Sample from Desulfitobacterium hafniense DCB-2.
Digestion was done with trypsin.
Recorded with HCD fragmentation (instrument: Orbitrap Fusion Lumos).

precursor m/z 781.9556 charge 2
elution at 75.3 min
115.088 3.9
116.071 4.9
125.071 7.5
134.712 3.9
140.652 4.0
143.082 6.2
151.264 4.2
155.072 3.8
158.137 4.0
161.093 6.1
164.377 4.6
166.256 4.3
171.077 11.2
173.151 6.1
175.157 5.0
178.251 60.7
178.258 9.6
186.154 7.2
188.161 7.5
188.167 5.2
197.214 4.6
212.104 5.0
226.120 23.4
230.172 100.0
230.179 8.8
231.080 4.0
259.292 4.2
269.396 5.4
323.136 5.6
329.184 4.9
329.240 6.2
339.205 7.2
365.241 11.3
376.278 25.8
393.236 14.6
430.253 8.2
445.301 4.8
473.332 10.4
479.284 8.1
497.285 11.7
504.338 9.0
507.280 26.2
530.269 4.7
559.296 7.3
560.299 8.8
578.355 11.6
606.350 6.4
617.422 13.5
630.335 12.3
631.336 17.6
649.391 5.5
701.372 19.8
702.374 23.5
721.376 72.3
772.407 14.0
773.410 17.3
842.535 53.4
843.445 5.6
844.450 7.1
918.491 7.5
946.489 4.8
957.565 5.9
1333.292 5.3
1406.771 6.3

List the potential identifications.
- [TMT6plex]-YNVDPQIQK[TMT6plex] - secure

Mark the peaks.
whole tag (230.17), b4 (721.38), y5 (842.54), b2 (507.28), y1 (376.28), b1 (393.24), y3 (617.42), a3 (578.36), a1 (365.24), y2 (504.34), y6^2 (479.28), a6 (918.49), int PQI (339.21), b3 (606.35), y6 (957.57), b6 (946.49)